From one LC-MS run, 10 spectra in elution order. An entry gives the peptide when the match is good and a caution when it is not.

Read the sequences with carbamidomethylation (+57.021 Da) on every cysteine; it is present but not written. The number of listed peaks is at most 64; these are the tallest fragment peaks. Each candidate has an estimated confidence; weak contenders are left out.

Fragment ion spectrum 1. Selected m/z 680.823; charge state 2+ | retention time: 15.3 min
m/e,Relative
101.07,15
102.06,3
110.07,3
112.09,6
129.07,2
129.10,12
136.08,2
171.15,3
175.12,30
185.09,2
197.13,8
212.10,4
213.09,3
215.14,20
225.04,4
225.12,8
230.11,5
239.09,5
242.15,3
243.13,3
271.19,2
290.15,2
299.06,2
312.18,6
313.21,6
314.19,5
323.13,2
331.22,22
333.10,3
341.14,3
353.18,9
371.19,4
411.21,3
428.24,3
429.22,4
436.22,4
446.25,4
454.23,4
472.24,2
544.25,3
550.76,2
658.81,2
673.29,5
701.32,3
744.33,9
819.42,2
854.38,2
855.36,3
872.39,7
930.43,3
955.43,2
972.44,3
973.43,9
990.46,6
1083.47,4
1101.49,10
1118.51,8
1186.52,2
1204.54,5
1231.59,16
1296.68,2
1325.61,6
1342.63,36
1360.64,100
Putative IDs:
- ELQTQAEDDRR - 0.99
Identified fragments:
ion	m/z
a1	102.06
immonium R-NH3	112.09
y1	175.12
int QT-H2O	212.10
a2	215.14
b2-H2O	225.12
int QT	230.11
int LQ	242.15
b2	243.13
y2-H2O	313.21
y2-NH3	314.19
y2	331.22
b3-H2O	353.18
b3	371.19
y3-H2O	428.24
y3-NH3	429.22
y3	446.25
b4-H2O	454.23
b4	472.24
y4-NH3	544.25
y9-H2O(2+)	550.76
y5-NH3	673.29
y6-NH3	744.33
y7-NH3	872.39
y8-H2O	972.44
y8-NH3	973.43
y8	990.46
y9-NH3	1101.49
y9	1118.51
b10	1186.52
y10	1231.59
precursor	1360.64

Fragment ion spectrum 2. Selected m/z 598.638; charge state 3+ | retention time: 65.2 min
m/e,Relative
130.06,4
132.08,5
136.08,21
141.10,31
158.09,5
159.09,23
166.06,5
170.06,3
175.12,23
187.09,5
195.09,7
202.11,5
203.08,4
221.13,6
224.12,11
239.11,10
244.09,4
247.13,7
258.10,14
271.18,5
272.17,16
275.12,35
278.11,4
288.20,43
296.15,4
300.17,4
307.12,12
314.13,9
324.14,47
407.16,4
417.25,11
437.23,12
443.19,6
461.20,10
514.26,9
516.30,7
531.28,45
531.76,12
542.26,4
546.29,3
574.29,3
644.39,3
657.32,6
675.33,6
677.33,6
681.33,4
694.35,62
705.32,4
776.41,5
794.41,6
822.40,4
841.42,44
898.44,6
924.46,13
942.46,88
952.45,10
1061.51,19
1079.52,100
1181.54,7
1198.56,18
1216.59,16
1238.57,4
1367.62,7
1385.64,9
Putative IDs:
- VDYLRLLDEMEELR - 0.90
Identified fragments:
ion	m/z
immonium Y	136.08
y1-NH3	158.09
y1	175.12
y2-NH3	271.18
y2	288.20
y3	417.25
y7(2+)	461.20
y4	546.29
y9(2+)	574.29
y5	677.33

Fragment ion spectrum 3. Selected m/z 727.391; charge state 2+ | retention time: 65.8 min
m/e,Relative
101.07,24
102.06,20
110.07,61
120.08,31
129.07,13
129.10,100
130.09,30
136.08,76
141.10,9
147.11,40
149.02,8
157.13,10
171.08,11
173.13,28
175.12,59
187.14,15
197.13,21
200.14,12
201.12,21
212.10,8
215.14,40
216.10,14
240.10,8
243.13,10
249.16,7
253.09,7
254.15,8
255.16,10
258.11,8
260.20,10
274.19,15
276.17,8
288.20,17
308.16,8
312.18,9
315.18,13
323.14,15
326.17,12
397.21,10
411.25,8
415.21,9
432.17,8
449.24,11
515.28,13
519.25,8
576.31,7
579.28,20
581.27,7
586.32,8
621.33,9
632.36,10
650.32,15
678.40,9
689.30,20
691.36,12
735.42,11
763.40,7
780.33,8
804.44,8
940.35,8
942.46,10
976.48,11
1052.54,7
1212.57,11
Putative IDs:
- KLCTFISSEQIK - 0.90
Identified fragments:
ion	m/z
immonium Q	101.07
immonium E	102.06
immonium F	120.08
y1-H2O	129.10
y1-NH3	130.09
y1	147.11
y2	260.20
y5-H2O	586.32
b5	650.32
y6	691.36
b6	763.40
y7	804.44
y9	1052.54
y10	1212.57

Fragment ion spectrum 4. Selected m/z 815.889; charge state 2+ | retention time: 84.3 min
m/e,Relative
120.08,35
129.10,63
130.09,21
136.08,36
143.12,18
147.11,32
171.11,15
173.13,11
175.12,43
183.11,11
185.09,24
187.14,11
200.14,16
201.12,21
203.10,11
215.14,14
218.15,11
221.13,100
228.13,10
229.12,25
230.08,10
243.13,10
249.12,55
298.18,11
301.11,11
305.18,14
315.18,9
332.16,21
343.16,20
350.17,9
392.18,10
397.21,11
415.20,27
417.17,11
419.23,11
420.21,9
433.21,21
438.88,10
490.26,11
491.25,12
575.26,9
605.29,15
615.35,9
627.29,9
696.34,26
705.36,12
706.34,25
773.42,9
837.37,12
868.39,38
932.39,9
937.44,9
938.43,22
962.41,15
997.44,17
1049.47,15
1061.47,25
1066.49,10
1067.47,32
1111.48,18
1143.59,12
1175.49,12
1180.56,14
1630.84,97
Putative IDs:
- TFTTIETMTNANSAK with an M+1 precursor - 0.90
Identified fragments:
ion	m/z
immonium F	120.08
y1-H2O	129.10
y1-NH3	130.09
y1	147.11
y2-H2O	200.14
y2-NH3	201.12
y2	218.15
a2	221.13
b2	249.12
y3	305.18
b3-H2O	332.16
b3	350.17
y4	419.23
b4-H2O	433.21
y5	490.26
y7	705.36
y9	937.44
y10-NH3	1049.47
y10	1066.49

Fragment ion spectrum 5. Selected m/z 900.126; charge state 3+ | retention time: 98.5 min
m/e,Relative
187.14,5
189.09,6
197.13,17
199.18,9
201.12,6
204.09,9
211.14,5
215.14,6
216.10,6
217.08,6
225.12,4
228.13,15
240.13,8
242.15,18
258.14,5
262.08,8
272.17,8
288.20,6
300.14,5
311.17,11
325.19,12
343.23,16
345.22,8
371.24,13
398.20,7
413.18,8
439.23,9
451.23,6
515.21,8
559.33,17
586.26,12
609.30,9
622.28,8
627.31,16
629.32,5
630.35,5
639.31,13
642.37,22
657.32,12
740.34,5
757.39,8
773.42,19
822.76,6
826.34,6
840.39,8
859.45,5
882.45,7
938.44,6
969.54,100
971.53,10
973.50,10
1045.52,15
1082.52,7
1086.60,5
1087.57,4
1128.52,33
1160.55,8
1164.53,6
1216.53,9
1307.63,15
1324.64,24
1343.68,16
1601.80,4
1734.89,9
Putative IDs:
- IQENATPVQNM(ox)LSSTVPVNSTQPVK - 0.90
Identified fragments:
ion	m/z
b2-NH3	225.12
b2	242.15
int PVN	311.17
int PVQ	325.19
y3	343.23
int PVNS	398.20
int PVQN	439.23
int PVQNM(ox)	586.26
int PVNSTQ	627.31
b6-H2O	639.31
b6	657.32
y7	773.42
y16(2+)	859.45
y9	969.54

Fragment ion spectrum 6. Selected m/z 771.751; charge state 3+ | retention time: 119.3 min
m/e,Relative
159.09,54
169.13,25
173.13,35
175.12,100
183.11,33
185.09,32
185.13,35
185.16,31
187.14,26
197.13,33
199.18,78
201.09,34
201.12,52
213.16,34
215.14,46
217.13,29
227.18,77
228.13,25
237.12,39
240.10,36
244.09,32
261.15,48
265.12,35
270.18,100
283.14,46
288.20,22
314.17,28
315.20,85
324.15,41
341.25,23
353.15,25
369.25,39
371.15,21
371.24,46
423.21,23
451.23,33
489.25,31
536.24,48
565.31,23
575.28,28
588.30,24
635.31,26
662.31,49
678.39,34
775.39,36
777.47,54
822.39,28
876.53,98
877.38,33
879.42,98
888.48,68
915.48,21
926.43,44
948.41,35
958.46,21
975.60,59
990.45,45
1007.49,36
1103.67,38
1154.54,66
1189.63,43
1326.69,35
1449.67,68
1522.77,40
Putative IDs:
- VGLVVWHPTAEHVLLSAGADNK - 0.90
Identified fragments:
ion	m/z
immonium W	159.09
y2	261.15
b3	270.18
a4	341.25
b4	369.25
y6	575.28
y7	662.31
y8	775.39
y9	888.48
b11	1189.63
b12	1326.69
y15	1522.77

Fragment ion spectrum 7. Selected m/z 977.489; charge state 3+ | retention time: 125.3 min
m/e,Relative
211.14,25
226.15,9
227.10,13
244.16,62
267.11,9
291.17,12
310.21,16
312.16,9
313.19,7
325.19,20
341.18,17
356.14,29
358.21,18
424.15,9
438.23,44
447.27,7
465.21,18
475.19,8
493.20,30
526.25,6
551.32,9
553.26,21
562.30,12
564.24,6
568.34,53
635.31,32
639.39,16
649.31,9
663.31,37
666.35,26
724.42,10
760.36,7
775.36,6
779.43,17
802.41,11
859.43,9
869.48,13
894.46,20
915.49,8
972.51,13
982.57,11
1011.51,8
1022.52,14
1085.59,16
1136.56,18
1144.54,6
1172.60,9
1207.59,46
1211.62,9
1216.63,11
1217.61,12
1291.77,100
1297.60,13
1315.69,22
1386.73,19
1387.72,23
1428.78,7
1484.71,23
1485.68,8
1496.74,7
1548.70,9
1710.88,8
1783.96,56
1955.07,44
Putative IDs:
- AKPLVHDFKDETDNLANQDILDFGSK - 0.90
Identified fragments:
ion	m/z
y3	291.17
y4	438.23
y5	553.26
y6	666.35
y7	779.43
y8	894.46
y9	1022.52
y10	1136.56
y11	1207.59
b13	1496.74
Apparently also in the isolation window: VAPEEHPVLLTEAPLNPK [z=2] - y2 244.16, y3 358.21, b5 526.25, y5 568.34, y6 639.39, b6 663.31, b7 760.36, b8 859.43, y8 869.48, b9 972.51, y12 1291.77, b12 1315.69, b13 1386.73, y16 1783.96

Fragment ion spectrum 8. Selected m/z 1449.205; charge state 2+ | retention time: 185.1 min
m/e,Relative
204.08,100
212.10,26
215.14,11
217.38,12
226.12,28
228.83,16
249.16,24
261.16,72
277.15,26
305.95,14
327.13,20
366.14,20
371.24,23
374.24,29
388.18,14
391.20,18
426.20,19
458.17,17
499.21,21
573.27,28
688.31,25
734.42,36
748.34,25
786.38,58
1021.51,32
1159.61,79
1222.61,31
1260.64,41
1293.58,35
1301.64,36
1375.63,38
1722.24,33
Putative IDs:
- YLESSNVEELSSELGTPNDVFNVINK - 0.60
Identified fragments:
ion	m/z
a2	249.16
y2	261.16
b2	277.15
int PND	327.13
y3	374.24
b3-H2O	388.18
int PNDV	426.20
int PNDVF	573.27
y6	734.42
y10	1159.61

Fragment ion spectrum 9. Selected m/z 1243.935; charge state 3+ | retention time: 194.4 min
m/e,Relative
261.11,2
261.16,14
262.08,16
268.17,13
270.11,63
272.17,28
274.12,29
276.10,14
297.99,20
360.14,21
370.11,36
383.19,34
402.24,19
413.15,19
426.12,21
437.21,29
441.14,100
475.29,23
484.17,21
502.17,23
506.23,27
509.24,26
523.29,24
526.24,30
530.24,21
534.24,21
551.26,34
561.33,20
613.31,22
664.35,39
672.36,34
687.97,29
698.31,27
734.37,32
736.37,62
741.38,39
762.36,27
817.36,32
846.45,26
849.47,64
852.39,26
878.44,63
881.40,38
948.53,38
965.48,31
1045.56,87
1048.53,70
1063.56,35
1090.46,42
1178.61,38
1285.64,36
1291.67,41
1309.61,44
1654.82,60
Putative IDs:
- TPYGSQLNFHYSPINNLESFELDDVTIYVTPR - 0.60
Identified fragments:
ion	m/z
y2	272.17
b5	506.23
y9-H2O(2+)	523.29
b12(2+)	698.31
y7	849.47
y8	948.53
y9-H2O	1045.56
y9	1063.56
y10	1178.61
y11	1291.67
y14	1654.82

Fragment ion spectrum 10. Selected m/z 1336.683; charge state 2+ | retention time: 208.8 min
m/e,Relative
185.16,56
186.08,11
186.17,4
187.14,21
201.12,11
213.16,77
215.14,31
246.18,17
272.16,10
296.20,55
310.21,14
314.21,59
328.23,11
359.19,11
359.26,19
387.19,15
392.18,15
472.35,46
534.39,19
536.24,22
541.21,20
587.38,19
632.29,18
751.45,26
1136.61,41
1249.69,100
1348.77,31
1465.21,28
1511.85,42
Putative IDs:
- VITLGEDGDNFYVIESGIYDIIVK - 0.90
Identified fragments:
ion	m/z
a2	185.16
int IT-CO	187.14
b2	213.16
int IT	215.14
y2	246.18
int TLG	272.16
b3-H2O	296.20
b3	314.21
y3	359.26
int IYD	392.18
y4	472.35
y5	587.38
y10	1136.61
y11	1249.69
y12	1348.77

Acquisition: This one is from Schistosoma mansoni. The peptides come from proteins digested with trypsin.